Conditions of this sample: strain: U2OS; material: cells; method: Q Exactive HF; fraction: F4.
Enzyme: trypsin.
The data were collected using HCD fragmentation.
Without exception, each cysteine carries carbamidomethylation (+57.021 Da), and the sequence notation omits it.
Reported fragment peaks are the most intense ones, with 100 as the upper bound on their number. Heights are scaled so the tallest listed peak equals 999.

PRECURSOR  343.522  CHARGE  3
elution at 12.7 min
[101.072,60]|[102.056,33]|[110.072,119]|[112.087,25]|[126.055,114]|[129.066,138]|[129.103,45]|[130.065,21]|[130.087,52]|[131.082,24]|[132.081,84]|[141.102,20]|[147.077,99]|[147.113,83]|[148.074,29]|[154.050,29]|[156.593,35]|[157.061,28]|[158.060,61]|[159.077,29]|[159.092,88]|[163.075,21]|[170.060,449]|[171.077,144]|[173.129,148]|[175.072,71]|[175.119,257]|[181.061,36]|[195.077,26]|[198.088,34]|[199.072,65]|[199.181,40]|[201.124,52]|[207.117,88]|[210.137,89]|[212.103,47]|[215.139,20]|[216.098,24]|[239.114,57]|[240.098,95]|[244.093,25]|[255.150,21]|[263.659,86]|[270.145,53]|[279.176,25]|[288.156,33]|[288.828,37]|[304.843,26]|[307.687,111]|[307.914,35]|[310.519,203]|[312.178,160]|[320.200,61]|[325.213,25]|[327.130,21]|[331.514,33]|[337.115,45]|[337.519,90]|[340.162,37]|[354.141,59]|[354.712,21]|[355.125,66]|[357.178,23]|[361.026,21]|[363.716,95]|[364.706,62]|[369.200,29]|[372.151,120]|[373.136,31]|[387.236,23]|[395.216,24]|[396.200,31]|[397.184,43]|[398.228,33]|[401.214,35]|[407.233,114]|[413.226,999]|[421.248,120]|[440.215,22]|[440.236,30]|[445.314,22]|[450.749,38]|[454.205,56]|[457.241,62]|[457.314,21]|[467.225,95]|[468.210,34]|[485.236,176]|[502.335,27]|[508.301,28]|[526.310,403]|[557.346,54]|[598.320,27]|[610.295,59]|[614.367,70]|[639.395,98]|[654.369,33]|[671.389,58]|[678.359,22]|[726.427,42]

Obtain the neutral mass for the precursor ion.
Applying (m/z − 1.00728) × 3 yields 1027.544 Da.

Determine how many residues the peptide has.
Its length is 9 residues.

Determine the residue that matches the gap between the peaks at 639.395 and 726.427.
Measured gap 87.032 versus residue mass 87.032: a match to serine (S).

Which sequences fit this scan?
#1 QSSSLITHR: 0.99

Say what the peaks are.
mz,ion
175.119,y1
312.178,y2
156.593,y2++
413.226,y3
207.117,y3++
526.310,y4
263.659,y4++
639.395,y5
320.200,y5++
726.427,y6
363.716,y6++
407.233,y7++
450.749,y8++
216.098,b2
395.216,y3-H2O
396.200,y3-NH3
508.301,y4-H2O
354.712,y6-H2O++
398.228,y7-H2O++
198.088,b2-H2O
199.072,b2-NH3
372.151,b4-H2O
373.136,b4-NH3
485.236,b5-H2O
598.320,b6-H2O
101.072,a1
337.519,prec-H2O+++
147.077,int SS-CO
157.061,int SS-H2O
173.129,int SL-CO
175.072,int SS
201.124,int SL
215.139,int IT
239.114,int TH
270.145,int SSL-H2O
288.156,int SSL
110.072,H immonium
112.087,R-NH3 immonium

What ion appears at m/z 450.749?
The signal at m/z 450.749 is annotated y8++: the last 8 residues (SSSLITHR), charge 2+.

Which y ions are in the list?
y1, y2, y3, y4, y5, y6, y7 and y8.

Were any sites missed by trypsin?
Count: 0.

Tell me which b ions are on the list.
b2.